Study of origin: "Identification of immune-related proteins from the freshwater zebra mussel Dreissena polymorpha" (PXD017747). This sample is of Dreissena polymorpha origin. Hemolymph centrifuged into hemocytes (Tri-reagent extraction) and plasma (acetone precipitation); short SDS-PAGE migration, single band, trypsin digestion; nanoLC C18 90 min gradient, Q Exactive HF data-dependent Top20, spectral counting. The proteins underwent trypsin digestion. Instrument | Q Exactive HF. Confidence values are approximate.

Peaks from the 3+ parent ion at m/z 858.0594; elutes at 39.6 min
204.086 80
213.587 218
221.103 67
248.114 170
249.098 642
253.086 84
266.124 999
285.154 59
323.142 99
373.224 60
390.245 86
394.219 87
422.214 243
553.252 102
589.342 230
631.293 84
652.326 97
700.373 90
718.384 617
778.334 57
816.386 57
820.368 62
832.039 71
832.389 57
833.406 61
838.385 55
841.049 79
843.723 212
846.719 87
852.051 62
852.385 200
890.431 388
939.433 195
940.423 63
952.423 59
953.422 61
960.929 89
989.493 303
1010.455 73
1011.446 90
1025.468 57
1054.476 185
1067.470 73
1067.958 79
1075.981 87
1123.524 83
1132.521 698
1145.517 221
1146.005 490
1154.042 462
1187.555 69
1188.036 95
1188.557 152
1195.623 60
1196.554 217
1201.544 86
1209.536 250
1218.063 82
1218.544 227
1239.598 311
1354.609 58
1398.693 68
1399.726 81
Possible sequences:
1. HQGVMVGM[Oxidation]GLKDC[Trioxidation]YVGDEAQSKR (prob. 80%)
2. something unlisted (prob. 20%)
Fragment matches: 248.114 (b2-H2O) | 249.098 (b2-NH3) | 266.124 (b2) | 285.154 (internal QGV) | 323.142 (b3) | 373.224 (y3-NH3) | 390.245 (y3) | 394.219 (a4) | 422.214 (b4) | 553.252 (b5) | 589.342 (y5) | 652.326 (b6) | 700.373 (y6-H2O) | 718.384 (y6) | 816.386 (y7-NH3) | 833.406 (y7) | 838.385 (b8-H2O) | 852.051 (parent-H2O^3+) | 852.385 (parent-NH3^3+) | 890.431 (y8) | 952.423 (y17-NH3^2+) | 960.929 (y17^2+) | 989.493 (y9) | 1010.455 (y18^2+) | 1067.470 (y19-NH3^2+) | 1075.981 (y19^2+) | 1145.517 (y21-NH3^2+) | 1154.042 (y21^2+) | 1209.536 (y22-NH3^2+) | 1218.063 (y22^2+)